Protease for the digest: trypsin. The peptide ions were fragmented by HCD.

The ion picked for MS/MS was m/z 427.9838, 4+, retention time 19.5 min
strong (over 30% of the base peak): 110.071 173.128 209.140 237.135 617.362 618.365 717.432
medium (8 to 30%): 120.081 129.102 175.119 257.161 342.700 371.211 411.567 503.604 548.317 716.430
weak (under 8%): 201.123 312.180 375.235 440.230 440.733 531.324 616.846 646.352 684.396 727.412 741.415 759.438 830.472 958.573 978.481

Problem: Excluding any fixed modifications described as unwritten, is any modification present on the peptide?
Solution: No modification to report.

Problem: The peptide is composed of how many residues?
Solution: Residues: 14.

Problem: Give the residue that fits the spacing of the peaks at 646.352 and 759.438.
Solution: Subtraction gives 113.086, which matches the residue mass of leucine or isoleucine (L/I) (113.084).

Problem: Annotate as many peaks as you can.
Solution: 110.071 immonium H, 120.081 immonium F, 173.128 a2, 175.119 y1, 201.123 b2, 257.161 y2-NH3, 411.567 y10^3, 440.230 b7^2, 503.604 y12^3, 531.324 y4, 548.317 y9^2, 616.846 y10^2, 646.352 y5, 759.438 y6, 830.472 y7, 958.573 y8

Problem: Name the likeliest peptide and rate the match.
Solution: SLFEHHKALDEKVR
Assignment confidence: high

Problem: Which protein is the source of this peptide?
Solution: Liprin-alpha-3 (PPFIA3, O75145), residues 158 to 171 (other genes whose proteins hold it: 3).

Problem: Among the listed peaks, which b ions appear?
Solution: b2 and b7.

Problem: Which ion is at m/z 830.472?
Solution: That's y7 at m/z 830.472, in other words the last 7 residues (ALDEKVR), charge 1+.

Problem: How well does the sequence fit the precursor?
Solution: Theoretical m/z 427.9837; mass error +0.3 ppm.